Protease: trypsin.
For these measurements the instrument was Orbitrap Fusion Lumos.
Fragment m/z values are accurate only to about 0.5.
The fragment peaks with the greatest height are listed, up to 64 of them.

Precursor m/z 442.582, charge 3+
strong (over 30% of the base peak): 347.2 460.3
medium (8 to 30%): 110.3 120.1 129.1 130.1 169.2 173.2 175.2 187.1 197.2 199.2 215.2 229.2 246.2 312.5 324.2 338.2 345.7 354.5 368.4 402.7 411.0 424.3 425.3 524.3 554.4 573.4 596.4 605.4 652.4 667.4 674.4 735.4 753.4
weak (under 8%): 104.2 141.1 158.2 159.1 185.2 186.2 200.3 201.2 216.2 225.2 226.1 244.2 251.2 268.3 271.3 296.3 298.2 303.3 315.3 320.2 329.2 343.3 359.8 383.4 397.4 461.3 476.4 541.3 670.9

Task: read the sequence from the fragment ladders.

The precursor has m/z 442.582 and charge 3+, which gives a neutral mass of 1324.724 Da.

y ladder, starting at 19.018 for water plus a proton, read from the C-terminus:
y1 175.2: +156.2 = R
y2 246.2: +71.0 = A
y3 347.2: +101.0 = T
y4 460.3: +113.1 = L/I
y5 573.4: +113.1 = L/I
y6 674.4: +101.0 = T
Mass difference, last y ion to MH+: 651.3 = a gap, left open

The b ions, taken from the N-terminus, build up from a proton (1.007):
b 338.2: +337.2 = a gap, left open
b 524.3: +186.1 = W
b 652.4: +128.1 = K/Q
b 753.4: +101.0 = T

What the steps support is [337.2]W(K/Q)TLLTAR; they leave the rest open. Leu and Ile weigh the same, so both are written L.

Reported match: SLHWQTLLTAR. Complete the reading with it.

- SLH: calculated 337.175, observed 337.2
The peptide's calculated mass is 1324.725 Da.

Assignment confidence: 0.99
Explained peaks: y_1-NH3 at 158.2; W immonium at 159.1; a_2 at 173.2; y_1 at 175.2; y_2-NH3 at 229.2; y_2 at 246.2; b_3-H2O at 320.2; b_3 at 338.2; y_3 at 347.2; b_6-H2O++ at 368.4; y_4 at 460.3; y_4 13C at 461.3; b_4 at 524.3; y_5 at 573.4; b_5 at 652.4; y_6 at 674.4; b_6-H2O at 735.4; b_6 at 753.4